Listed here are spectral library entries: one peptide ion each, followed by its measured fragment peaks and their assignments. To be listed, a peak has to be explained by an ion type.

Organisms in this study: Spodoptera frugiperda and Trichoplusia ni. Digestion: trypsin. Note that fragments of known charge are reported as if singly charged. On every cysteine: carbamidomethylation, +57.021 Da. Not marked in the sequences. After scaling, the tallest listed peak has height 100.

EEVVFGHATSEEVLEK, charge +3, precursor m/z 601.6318
120.081	58	Imm-F
130.087	12	y1-NH3
147.113	29	y1
231.096	17	a2
241.082	11	b2-H2O
340.150	26	b3-H2O
389.240	10	y3
772.899	21	y14++
833.433	14	y7
934.475	42	y8
1005.510	54	y9
1057.501	15	b10
1142.572	52	y10
1199.595	40	y11
1328.652	18	y12-H2O
1346.661	100	y12
1445.732	62	y13
Match confidence: 0.99

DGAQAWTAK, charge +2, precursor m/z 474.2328
129.066	5	int GA
129.103	11	y1-H2O
130.087	7	y1-NH3
145.061	22	a2
147.113	20	y1
159.092	8	Imm-W
173.056	90	b2
200.103	18	int AQ
216.098	8	a3
218.150	29	y2
226.083	11	b3-H2O
244.093	26	b3
257.124	4	int GAQ
258.124	7	int AW
271.140	3	int AQA
301.186	4	y3-H2O
319.198	56	y3
341.161	11	int AWT-H2O
354.141	2	b4-H2O
355.125	5	b4-NH3
359.172	8	int AWT
372.150	5	b4
386.182	5	int QAW
443.188	4	b5
487.264	4	y4-H2O
488.247	2	y4-NH3
505.278	47	y4
558.302	4	y5-H2O
576.315	100	y5
686.363	31	y6-H2O
687.348	76	y6-NH3
704.373	69	y6
758.382	5	y7-NH3
775.411	22	y7
832.433	5	y8
Match confidence: 0.99